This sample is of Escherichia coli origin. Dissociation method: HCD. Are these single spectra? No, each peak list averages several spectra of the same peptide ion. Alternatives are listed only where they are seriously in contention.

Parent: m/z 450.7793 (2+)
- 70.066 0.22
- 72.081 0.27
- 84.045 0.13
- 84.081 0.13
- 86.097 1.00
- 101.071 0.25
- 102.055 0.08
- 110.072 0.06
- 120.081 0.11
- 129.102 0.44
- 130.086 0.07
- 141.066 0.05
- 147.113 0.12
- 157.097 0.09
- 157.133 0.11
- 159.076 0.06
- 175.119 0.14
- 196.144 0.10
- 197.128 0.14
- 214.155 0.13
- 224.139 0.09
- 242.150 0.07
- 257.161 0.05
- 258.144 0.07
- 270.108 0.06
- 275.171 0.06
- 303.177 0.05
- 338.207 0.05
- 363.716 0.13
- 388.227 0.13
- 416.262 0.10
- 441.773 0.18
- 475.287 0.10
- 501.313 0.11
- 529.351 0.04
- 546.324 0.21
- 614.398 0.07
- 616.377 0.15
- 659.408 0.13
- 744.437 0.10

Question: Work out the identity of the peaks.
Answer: 147.113: y1 +K, 275.171: y2 +Q, 475.287: y4 +SL, 546.324: y5 +A, 659.408: y6 +I, 242.150: b2 +QL, 129.102: y1-18, 130.086: y1-17, 257.161: y2-18, 258.144: y2-17, 224.139: b2-18, 338.207: b3-17, 101.071: a1, 214.155: a2, 441.773: parent-18^2, 141.066: AS-18 internal, 159.076: AS internal, 84.045: imm. Q-17, 84.081: imm. K-17, 86.097: imm. L/I

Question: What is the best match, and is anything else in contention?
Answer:
#1 QLIASLQK - 99%

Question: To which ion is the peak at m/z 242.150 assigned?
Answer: m/z 242.150 is b2: the first 2 residues (QL), charge 1+.

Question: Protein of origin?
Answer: Malate:quinone oxidoreductase (mqo, P33940), residues 214 to 221.